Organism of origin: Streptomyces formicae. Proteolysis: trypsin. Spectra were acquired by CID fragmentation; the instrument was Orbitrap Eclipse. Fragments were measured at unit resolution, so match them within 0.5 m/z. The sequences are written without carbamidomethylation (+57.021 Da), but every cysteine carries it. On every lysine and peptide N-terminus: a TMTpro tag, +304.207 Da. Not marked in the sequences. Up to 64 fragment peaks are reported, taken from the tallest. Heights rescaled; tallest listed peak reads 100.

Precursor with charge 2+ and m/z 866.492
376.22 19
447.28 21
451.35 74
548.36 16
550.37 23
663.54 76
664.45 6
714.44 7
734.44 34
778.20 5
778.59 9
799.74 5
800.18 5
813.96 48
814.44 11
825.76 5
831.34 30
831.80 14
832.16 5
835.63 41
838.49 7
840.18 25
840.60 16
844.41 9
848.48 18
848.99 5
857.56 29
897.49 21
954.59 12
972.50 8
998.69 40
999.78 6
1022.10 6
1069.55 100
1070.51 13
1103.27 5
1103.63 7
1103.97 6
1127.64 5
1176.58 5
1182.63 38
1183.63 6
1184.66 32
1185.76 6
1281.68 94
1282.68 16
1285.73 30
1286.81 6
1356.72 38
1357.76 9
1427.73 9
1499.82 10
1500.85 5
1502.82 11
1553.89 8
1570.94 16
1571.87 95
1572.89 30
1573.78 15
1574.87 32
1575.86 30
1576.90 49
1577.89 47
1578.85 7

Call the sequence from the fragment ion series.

A precursor at m/z 866.492 with charge 2+ means a neutral mass of 1730.969 Da.

y ions in order from the C-terminus, measured from water plus a proton (19.018):
y1 451.35: +432.33 = K(+304.21)
y2 550.37: +99.02 = V
y3 663.54: +113.17 = L/I
y4 778.59: +115.05 = D
y5 835.63: +57.04 = G
y6 998.69: +163.06 = Y
y7 1127.64: +128.95 = E
y8 1184.66: +57.02 = G
y9 1285.73: +101.07 = T
y10 1356.72: +70.99 = A
Interval from the last y ion to the full peptide (MH+): 375.26 = A with the terminal +304.21

b fragments, read from the N-terminus, starting with one proton (1.007):
b1 376.22: +375.21 = A with the terminal +304.21
b2 447.28: +71.06 = A
b3 548.36: +101.08 = T
b 734.44: +186.08 = a gap consistent with W, or A + D, or E + G, or S + V
b 897.49: +163.05 = Y
b 954.59: +57.10 = G
b 1069.55: +114.96 = D
b 1182.63: +113.08 = L/I
b 1281.68: +99.05 = V
Whole peptide (MH+, less water) minus the last b ion: 432.29 = K(+304.21)

Sequence matched: AATGEYGDLVK (theoretical mass 1730.970 Da). Note that the steps do not separate L from I.

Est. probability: 0.99
Fragment assignments:
  451.35 y1 +K
  550.37 y2 +V
  663.54 y3 +L
  778.59 y4 +D
  835.63 y5 +G
  998.69 y6 +Y
  1127.64 y7 +E
  1184.66 y8 +G
  1285.73 y9 +T
  1356.72 y10 +A
  376.22 b1 +A
  447.28 b2 +A
  548.36 b3 +T
  734.44 b5 +GE
  897.49 b6 +Y
  954.59 b7 +G
  1069.55 b8 +D
  1182.63 b9 +L
  1281.68 b10 +V
  857.56 precursor-H2O^2
  664.45 y3 M+1
  999.78 y6 M+1
  1070.51 b8 M+1
  1183.63 b9 M+1
  1185.76 y8 M+1
  1282.68 b10 M+1
  1286.81 y9 M+1
  1357.76 y10 M+1